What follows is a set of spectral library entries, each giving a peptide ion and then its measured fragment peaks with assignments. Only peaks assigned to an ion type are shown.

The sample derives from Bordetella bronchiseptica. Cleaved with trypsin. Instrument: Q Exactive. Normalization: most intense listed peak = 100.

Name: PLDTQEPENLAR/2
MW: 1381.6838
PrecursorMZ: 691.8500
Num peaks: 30
101.0713 15 imm. Q
102.0555 8 imm. E
112.0874 8 imm. R-NH3
157.1337 8 internal LA-CO
158.0922 8 y1-NH3
175.1194 36 y1
183.1496 100 a2
185.1281 6 internal LA
199.1082 6 internal EP-CO
200.1385 6 internal NL-CO
209.0928 6 internal EP-H2O
211.1439 25 b2
212.1026 6 internal TQ-H2O
217.0807 6 internal DT
227.1034 7 internal EP
228.1336 9 internal NL
230.1131 11 internal TQ
246.1555 6 y2
326.1720 34 b3
341.1456 7 internal PEN
409.2097 6 b4-H2O
427.2199 6 b4
473.2834 15 y4
555.2782 6 b5
699.3785 59 y6
828.4219 29 y7
956.4755 13 y8
1057.5228 21 y9
1172.5647 38 y10
1285.6305 14 y11
Confidence: 99%